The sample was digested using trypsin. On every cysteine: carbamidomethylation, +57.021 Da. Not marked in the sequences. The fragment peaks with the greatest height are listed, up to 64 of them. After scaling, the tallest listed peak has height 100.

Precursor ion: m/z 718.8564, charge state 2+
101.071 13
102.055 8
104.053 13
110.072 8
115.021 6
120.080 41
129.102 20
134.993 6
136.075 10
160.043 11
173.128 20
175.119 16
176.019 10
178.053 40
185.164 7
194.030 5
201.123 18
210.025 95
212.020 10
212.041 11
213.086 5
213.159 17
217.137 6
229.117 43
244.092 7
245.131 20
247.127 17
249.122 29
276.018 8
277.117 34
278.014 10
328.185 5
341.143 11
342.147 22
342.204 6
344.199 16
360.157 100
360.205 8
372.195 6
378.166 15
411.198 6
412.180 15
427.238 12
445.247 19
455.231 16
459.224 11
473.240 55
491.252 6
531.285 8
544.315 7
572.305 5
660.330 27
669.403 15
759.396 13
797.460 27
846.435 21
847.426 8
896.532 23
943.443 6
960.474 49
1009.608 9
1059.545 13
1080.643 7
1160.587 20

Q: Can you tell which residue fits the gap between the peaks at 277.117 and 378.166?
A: Between the peaks lies a gap of 101.049, matching threonine (T), for which the residue mass is 101.048.

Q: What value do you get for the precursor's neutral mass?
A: The calculation (m/z − 1.00728) × 2 returns 1435.698 Da.

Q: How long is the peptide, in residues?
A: Length: 12 residues.

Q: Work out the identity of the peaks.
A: 175.119 [y1] | 531.285 [y4] | 660.330 [y5] | 759.396 [y6] | 846.435 [y7] | 960.474 [y8] | 1059.545 [y9] | 1160.587 [y10] | 277.117 [b2] | 378.166 [b3] | 943.443 [y8-NH3] | 360.157 [b3-H2O] | 459.224 [b4-H2O] | 249.122 [a2] | 101.071 [Q immonium] | 102.055 [E immonium] | 120.080 [F immonium]

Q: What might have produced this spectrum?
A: FETVNSVEEQVR - firm, 99%

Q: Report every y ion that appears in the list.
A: y1, y4, y5, y6, y7, y8, y9 and y10.